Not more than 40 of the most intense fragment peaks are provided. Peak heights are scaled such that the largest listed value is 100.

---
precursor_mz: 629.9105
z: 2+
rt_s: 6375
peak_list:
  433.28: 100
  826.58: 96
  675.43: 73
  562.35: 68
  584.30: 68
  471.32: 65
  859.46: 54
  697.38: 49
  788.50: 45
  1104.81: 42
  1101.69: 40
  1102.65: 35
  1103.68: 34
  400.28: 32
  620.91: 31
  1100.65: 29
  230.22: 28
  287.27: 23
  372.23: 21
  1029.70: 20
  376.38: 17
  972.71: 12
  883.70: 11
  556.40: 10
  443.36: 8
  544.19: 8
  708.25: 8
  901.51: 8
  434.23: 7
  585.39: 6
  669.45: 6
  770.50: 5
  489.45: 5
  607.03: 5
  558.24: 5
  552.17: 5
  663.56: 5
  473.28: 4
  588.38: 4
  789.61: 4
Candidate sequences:
  (tmt)-GLALLEGK(tmt) 99%
Modified residues: a TMT 6/10/11-plex tag on the N-terminus and a TMT 6/10/11-plex tag on K8 | Formula: C52[13C]8H105N11[15N]2O15 | Monoisotopic mass: 1257.8062 Da | Mass error: +0.2 ppm | Explained intensity: 75% | Backbone bonds with an ion: 7 of 7 | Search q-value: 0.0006 | Protein: 3'(2'),5'-bisphosphate nucleotidase (PAPYR_5503, A0ABQ8UJY9) | Position in protein: 211-218 | Protein's organism: Paratrimastix pyriformis | Order taken from the database: none
Fragment matches: 287.27 -> b1; 372.23 -> a2; 376.38 -> y1; 400.28 -> b2; 433.28 -> y2; 434.23 -> y2 13C; 443.36 -> a3; 471.32 -> b3; 544.19 -> y3-H2O; 556.40 -> a4; 562.35 -> y3; 584.30 -> b4; 585.39 -> b4 13C; 620.91 -> p-H2O++; 669.45 -> a5; 675.43 -> y4; 697.38 -> b5; 770.50 -> y5-H2O; 788.50 -> y5; 789.61 -> y5 13C; 826.58 -> b6; 859.46 -> y6; 883.70 -> b7; 972.71 -> y7

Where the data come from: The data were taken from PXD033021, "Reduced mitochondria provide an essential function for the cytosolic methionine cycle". Derived from Paratrimastix pyriformis. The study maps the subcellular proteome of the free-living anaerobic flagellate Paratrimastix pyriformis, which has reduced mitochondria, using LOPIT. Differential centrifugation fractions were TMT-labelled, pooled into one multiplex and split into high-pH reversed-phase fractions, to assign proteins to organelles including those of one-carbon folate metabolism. The sample: material: cells; tmt channels: differential centrifugation subcellular fractions (LOPIT). Proteolytic enzyme: trypsin. These are CID spectra acquired on Orbitrap Fusion. The fragment scans are low resolution (about ±0.5 m/z).